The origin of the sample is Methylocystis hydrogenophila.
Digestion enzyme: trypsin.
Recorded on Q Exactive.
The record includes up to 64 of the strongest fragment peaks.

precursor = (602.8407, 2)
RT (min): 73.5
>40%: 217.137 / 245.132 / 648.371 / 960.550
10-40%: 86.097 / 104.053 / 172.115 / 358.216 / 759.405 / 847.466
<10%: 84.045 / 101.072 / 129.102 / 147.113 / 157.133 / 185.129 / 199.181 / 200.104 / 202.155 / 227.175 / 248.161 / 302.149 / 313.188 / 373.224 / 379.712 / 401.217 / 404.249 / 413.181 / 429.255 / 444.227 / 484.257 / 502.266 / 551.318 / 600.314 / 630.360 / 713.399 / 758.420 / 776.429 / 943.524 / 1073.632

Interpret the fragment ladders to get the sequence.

With a charge of 2+, the precursor at m/z 602.8407 amounts to 1203.667 Da as a neutral molecule.

y ladder, starting at 19.018 for water plus a proton, read from the C-terminus:
y1 147.113: +128.095 = K
y2 248.161: +101.048 = T
y(n) 404.249: +156.088 = possibly R, or G + V (order not shown)
y(n) 551.318: +147.069 = F
y(n) 648.371: +97.053 = P
y(n) 776.429: +128.058 = Q
y(n) 847.466: +71.037 = A
y(n) 960.550: +113.084 = L/I
y(n) 1073.632: +113.082 = L/I
Subtract the last y ion from the whole peptide (MH+): 131.04 = M

b-ion series, N-terminus onward, starting at 1.007 (a proton):
b2 245.132: +244.125 = possibly F + P, or L/I + M (order not shown)
b3 358.216: +113.084 = L/I
b4 429.255: +71.039 = A

What the steps support is MLLAQPF<156.088>TK; they leave the rest open. Mass does not tell L from I, so L stands for either.

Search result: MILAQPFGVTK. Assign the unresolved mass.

- GV: calculated 156.090, observed 156.088
The peptide's calculated mass is 1203.669 Da.

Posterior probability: 99%
Labelled peaks:
84.05,imm Q-17
86.10,imm L/I
101.07,imm Q
104.05,imm M
129.10,y1-18
147.11,y1
157.13,internal LA-28
185.13,internal LA
199.18,internal IL-28
200.10,internal AQ
217.14,a2
227.18,internal IL
245.13,b2
248.16,y2
302.15,internal PFG
313.19,internal LAQ
358.22,b3
379.71,y7-18^2
401.22,internal PFGV
404.25,y4
429.26,b4
444.23,internal AQPF
502.27,internal PFGVT
551.32,y5
630.36,y6-18
648.37,y6
758.42,y7-18
759.41,y7-17
776.43,y7
847.47,y8
943.52,y9-17
960.55,y9
1073.63,y10